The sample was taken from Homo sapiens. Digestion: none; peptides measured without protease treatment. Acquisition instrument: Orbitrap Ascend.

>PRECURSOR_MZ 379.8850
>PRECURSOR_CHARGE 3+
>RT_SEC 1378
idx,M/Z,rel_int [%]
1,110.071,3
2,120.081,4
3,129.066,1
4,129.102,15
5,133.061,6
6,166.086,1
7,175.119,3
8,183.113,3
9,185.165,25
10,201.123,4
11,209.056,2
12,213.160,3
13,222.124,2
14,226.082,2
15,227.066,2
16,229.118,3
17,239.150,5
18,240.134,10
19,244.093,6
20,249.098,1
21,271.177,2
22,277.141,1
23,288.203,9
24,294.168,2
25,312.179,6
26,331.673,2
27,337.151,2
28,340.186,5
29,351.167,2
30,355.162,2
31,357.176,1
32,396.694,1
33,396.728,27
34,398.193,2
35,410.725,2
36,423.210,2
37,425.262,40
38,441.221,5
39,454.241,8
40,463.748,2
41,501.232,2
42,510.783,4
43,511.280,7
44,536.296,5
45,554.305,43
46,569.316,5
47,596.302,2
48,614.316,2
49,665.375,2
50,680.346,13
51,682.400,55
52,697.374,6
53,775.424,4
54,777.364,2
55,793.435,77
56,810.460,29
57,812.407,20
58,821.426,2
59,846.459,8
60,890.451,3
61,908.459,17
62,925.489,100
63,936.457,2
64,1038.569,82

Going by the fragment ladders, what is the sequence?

From precursor m/z 379.8850 and charge 3+, the neutral mass comes to 1136.633 Da.

y series, read from the C-terminus, beginning at water plus a proton (19.018):
y2 288.203: +269.185 = tentatively L/I + R, order unknown
y3 425.262: +137.059 = H
y4 554.305: +129.043 = E
y5 682.400: +128.095 = K
y6 810.460: +128.060 = Q
y7 925.489: +115.029 = D
y8 1038.569: +113.080 = L/I
From the last y ion to the intact peptide (MH+): 99.07 = V

What the steps support is VLDQKEH(269.185 Da); they leave the rest open. L = Leu or Ile.

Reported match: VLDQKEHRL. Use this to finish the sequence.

269.185 = RL (calculated 269.185)
Its calculated mass is 1136.630 Da, and the precursor gives 1136.633.

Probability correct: 99%
Annotated peaks:
110.07,Imm-H
185.17,a(2)
201.12,internal LD-CO
213.16,b(2)
229.12,internal LD
244.09,internal DQ
271.18,y(2)-NH3
288.20,y(2)
294.17,internal HR
357.18,internal LDQ
396.73,y(6)-H2O²⁺
423.21,internal EHR
425.26,y(3)
454.24,y(7)-H2O²⁺
501.23,internal DQKE
510.78,y(8)-H2O²⁺
511.28,y(8)-NH3²⁺
536.30,y(4)-H2O
554.31,y(4)
665.38,y(5)-NH3
682.40,y(5)
793.44,y(6)-NH3
810.46,y(6)
908.46,y(7)-NH3
925.49,y(7)
1038.57,y(8)